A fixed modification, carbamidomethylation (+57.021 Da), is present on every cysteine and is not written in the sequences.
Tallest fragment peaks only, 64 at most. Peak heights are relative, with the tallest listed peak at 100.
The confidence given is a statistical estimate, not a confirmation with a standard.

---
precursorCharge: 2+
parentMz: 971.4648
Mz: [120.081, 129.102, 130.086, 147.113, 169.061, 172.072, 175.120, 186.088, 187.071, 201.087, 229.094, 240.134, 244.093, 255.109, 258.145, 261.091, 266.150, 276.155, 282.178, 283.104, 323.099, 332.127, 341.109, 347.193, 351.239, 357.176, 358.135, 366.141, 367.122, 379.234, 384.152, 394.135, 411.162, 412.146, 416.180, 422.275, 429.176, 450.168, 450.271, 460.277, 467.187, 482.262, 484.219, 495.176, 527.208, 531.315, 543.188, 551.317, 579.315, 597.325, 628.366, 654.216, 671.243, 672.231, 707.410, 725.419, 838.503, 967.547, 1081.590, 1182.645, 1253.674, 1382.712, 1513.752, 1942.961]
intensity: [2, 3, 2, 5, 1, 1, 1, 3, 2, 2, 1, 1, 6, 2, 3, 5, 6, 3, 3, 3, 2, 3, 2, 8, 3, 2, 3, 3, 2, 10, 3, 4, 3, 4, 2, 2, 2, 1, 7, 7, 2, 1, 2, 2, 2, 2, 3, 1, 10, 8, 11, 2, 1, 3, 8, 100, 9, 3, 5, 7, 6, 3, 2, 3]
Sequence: ANGGEMEATNELPPALAEK (confidence 99%)
Elemental formula: C81H132N22O31S | Monoisotopic mass: 1940.9150 Da | Bond coverage: 15 of 18 | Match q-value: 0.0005 | From protein: Maternal protein exuperantia (LOC118269149, A0A9R0DWZ9) | Protein positions: 9-27 | Species: Spodoptera frugiperda | Neutral mass: 1940.915 Da
Peak identities:
- 129.102: y1-H2O
- 130.086: y1-NH3
- 147.113: y1
- 169.061: b2-NH3
- 172.072: NG internal
- 186.088: b2
- 187.071: GE internal
- 201.087: EA internal
- 229.094: NGG internal
- 244.093: NE internal
- 258.145: y2-H2O
- 261.091: EM internal
- 266.150: PPA internal
- 276.155: y2
- 283.104: b4-NH3
- 332.127: MEA internal
- 347.193: y3
- 357.176: NEL internal
- 358.135: NGGE internal
- 379.234: LPPA internal
- 411.162: b5-H2O
- 412.146: b5-NH3
- 416.180: EATN internal
- 429.176: b5
- 450.271: PPALA internal
- 460.277: y4
- 482.262: PALAE internal
- 531.315: y5
- 543.188: b6-NH3
- 579.315: PPALAE internal
- 628.366: y6
- 671.243: b7-H2O
- 672.231: b7-NH3
- 707.410: y7-H2O
- 725.419: y7
- 838.503: y8
- 967.547: y9
- 1081.590: y10
- 1182.645: y11
- 1253.674: y12
- 1382.712: y13
- 1513.752: y14

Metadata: Organisms in this study: Spodoptera frugiperda and Trichoplusia ni. Peptides were produced with trypsin as the protease. Fragments with a clear isotope pattern were recalculated as singly charged ions.